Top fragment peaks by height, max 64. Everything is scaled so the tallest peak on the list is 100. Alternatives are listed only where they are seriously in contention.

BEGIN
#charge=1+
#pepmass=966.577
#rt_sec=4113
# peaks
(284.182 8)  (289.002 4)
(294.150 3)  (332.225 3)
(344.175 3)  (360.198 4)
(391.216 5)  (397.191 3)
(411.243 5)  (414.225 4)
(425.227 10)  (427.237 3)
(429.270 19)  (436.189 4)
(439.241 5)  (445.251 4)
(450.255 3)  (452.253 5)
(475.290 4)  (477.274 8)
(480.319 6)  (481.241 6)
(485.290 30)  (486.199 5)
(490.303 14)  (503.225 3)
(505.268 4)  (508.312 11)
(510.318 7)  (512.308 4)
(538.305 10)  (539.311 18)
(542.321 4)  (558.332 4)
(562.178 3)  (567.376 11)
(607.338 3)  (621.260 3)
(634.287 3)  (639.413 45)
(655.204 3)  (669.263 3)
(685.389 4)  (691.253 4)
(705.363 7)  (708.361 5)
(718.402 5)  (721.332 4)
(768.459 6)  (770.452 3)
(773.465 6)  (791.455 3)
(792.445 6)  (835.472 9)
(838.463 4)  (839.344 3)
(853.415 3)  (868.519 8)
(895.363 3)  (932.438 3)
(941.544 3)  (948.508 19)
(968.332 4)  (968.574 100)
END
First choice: VPMPLPTVL (0.99)
Mods: none; Chemical formula: C46H79N9O11S; Calculated monoisotopic mass: 965.5620 Da; Matched intensity: 21%; Protein's organism: Homo sapiens; Observed mass: 965.570 Da; Residues the ladder does not order: V1-P2, T7-V8
Annotated peaks: 332.225 is y3 +TVL; 429.270 is y4 +P; 639.413 is y6 +PL; 770.452 is y7 +M; 425.227 is b4; 538.305 is b5 +L; 835.472 is b8 +PTV; 718.402 is b7-H2O; 510.318 is a5

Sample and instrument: The specimen is from Homo sapiens. Recorded for this sample: material: pancreatic islets; clinical group: non-diabetic donor; treatment: none (untreated); extract: HLA class I-bound peptides (W6/32 immunoprecipitation). Digestion: none; peptides measured without protease treatment. Data were collected on timsTOF SCP.